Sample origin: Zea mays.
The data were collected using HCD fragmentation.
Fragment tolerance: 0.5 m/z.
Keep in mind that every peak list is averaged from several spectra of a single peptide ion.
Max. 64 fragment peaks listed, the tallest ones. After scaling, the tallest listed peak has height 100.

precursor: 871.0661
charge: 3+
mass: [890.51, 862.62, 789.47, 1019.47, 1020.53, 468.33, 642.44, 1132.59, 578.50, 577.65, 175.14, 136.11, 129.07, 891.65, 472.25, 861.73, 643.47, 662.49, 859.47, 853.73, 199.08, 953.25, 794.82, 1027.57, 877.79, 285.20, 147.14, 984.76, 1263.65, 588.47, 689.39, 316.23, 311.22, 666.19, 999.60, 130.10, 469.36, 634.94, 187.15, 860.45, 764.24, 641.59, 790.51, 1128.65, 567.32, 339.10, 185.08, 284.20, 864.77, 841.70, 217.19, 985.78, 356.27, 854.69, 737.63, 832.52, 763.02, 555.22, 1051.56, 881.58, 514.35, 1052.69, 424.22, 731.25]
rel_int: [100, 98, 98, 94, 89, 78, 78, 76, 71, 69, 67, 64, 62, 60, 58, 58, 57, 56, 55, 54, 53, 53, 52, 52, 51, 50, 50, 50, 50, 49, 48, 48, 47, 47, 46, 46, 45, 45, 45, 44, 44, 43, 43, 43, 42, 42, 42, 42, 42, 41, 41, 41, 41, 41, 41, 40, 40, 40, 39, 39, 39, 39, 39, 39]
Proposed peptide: LGNALM(ox)QDPAM(ox)SSMLETFSSPSHK
Confidence: weak, 60%
Lower-ranked matches: LGNALM(ox)QDPAMSSM(ox)LETFSSPSHK - very weak, 25%; LGNALMQDPAM(ox)SSM(ox)LETFSSPSHK - very weak, 15%
Localization is not certain.
Explained peaks, taking the likeliest candidate: y1 at 147.14; y2 at 284.20; b3 at 285.20; b4 at 356.27; y4 at 468.33; y5 at 555.22; y6 at 642.44; y7 at 789.47; y7 13C at 790.51; b8 at 859.47; b16^2 at 861.73; y8 at 890.51; y8 13C at 891.65; y9 at 1019.47; b10 at 1027.57; y20^2 at 1128.65; y10 at 1132.59; y11 at 1263.65